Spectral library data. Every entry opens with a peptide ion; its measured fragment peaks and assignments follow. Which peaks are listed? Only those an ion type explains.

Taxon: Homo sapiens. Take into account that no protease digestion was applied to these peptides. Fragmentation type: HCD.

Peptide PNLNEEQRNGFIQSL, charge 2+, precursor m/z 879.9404
[101.0715, 16] "immonium Q"
[120.0811, 9] "immonium F"
[132.1026, 9] "y1"
[184.1083, 13] "a2"
[212.1031, 100] "b2"
[219.1358, 16] "y2"
[325.1884, 32] "b3"
[329.1835, 20] "y3-H2O"
[934.5220, 14] "y8"
[1062.5870, 17] "y9"
[1191.6335, 16] "y10"
[1299.6361, 25] "b11"
[1320.6763, 15] "y11"
[1434.6980, 35] "y12"
[1547.8173, 24] "y13"
Conf.: confident, 99%

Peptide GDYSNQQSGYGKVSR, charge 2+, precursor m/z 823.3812
[136.0759, 100] "immonium Y"
[175.1185, 22] "y1"
[262.1505, 16] "y2"
[361.2182, 18] "y3"
[405.1405, 14] "b4-H2O"
[423.1509, 16] "b4"
[519.1915, 8] "b5-H2O"
[546.3359, 27] "y5"
[766.4183, 27] "y7"
[776.2758, 7] "b7-NH3"
[853.4524, 53] "y8"
[981.5129, 38] "y9"
[1092.5452, 14] "y10-NH3"
[1109.5820, 30] "y10"
[1206.5963, 7] "y11-NH3"
Conf.: confident, 99%

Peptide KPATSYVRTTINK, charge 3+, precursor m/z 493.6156
[101.1071, 7] "a1"
[129.1023, 100] "y1-H2O"
[130.0865, 32] "y1-NH3"
[136.0754, 16] "immonium Y"
[147.1128, 27] "y1"
[226.1535, 6] "b2"
[244.1285, 19] "y2-NH3"
[261.1566, 34] "y2"
[270.1432, 13] "PAT internal"
[279.1798, 10] "b3-H2O"
[553.3029, 16] "b10²⁺"
[591.8296, 12] "y10²⁺"
[627.3461, 14] "y11²⁺"
[666.8665, 6] "b12²⁺"
[675.8708, 27] "y12²⁺"
[732.4485, 9] "y6"
[977.5250, 19] "y8-NH3"
[994.5731, 17] "y8"
[1063.6035, 17] "y9-H2O"
[1081.5942, 32] "y9"
[1182.6381, 46] "y10"
[1253.6959, 34] "y11"
Conf.: confident, 99%